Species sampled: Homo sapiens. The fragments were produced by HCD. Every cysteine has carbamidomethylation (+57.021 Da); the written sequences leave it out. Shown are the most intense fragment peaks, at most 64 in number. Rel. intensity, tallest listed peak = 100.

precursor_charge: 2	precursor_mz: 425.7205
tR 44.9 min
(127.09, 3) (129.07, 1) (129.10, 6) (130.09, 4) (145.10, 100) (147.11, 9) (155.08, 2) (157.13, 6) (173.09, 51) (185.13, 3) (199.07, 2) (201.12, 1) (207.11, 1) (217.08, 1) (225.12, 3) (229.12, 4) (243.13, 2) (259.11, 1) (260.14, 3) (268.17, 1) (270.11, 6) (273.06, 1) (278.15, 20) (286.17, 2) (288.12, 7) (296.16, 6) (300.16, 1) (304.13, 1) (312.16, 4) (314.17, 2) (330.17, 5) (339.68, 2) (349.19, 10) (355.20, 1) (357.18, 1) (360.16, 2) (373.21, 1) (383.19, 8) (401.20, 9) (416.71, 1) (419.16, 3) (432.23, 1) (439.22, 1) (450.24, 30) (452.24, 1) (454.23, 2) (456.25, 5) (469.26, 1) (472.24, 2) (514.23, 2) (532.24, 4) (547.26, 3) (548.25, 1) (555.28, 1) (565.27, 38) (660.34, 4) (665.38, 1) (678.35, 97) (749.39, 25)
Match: TALDTAMK
Match confidence: very high
Mods: none; Molecular formula: C35H63N9O13S; Error: -0.2 ppm; Matched intensity: 91%; Protein: Bridging integrator 3 (BIN3, Q9NQY0); Protein's organism: Homo sapiens; Residues the ladder does not order: none
Fragment matches:
- 129.10: y1-H2O
- 130.09: y1-NH3
- 145.10: a2
- 147.11: y1
- 155.08: b2-H2O
- 157.13: internal AL-CO
- 173.09: b2
- 185.13: internal AL
- 199.07: internal DT-H2O
- 201.12: internal LD-CO
- 217.08: internal DT
- 229.12: internal LD
- 260.14: y2-H2O
- 268.17: b3-H2O
- 270.11: internal DTA-H2O
- 278.15: y2
- 286.17: b3
- 288.12: internal DTA
- 300.16: internal ALD
- 304.13: internal TAM
- 312.16: internal LDT-H2O
- 330.17: internal LDT
- 339.68: y6^2+
- 349.19: y3
- 373.21: a4
- 383.19: b4-H2O
- 401.20: b4
- 416.71: precursor-H2O^2+
- 419.16: internal DTAM
- 432.23: y4-H2O
- 450.24: y4
- 547.26: y5-H2O
- 555.28: b6-H2O
- 565.27: y5
- 660.34: y6-H2O
- 678.35: y6
- 749.39: y7